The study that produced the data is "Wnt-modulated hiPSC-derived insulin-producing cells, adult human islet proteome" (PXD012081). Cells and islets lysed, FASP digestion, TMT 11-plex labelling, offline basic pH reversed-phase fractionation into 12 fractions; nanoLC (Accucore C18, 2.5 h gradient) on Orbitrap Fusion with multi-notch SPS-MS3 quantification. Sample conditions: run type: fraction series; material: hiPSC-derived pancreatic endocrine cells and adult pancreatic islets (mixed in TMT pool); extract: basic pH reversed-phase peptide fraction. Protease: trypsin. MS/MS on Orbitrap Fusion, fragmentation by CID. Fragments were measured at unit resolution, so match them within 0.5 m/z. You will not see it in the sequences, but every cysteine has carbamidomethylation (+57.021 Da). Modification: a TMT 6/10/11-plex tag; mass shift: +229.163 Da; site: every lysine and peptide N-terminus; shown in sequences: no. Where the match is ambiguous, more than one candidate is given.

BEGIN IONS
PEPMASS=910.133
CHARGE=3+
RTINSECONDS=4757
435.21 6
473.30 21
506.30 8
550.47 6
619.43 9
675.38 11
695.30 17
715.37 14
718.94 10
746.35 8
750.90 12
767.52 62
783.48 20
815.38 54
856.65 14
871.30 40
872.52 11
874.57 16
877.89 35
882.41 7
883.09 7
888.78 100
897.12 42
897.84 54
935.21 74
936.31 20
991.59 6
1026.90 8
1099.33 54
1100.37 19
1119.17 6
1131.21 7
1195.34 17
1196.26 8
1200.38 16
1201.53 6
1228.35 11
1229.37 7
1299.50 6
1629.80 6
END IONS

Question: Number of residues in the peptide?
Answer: The peptide is 20 residues long.

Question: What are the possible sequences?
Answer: M[Oxidation]LWGSDPYPHAEPQQATTPK
Chance of being right: 0.99

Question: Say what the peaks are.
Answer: y_2 at 473.30 | y_8^2 at 550.47 | y_4 at 675.38 | b_10^2 at 715.37 | y_11^2 at 718.94 | y_5 at 746.35 | b_11^2 at 750.90 | y_12^2 at 767.52 | b_12^2 at 815.38 | y_6 at 874.57 | y_14^2 at 897.84 | b_6 at 935.21 | b_6 iso1 at 936.31 | b_15^2 at 991.59 | y_17^2 at 1026.90 | y_8 at 1099.33 | y_8 iso1 at 1100.37 | b_8 at 1195.34 | b_8 iso1 at 1196.26 | y_9 at 1228.35 | y_9 iso1 at 1229.37 | y_10 at 1299.50 | b_12 at 1629.80

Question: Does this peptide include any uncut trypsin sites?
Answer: There are none.

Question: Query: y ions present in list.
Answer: y2, y4, y5, y6, y8, y9, y10, y11, y12, y14 and y17.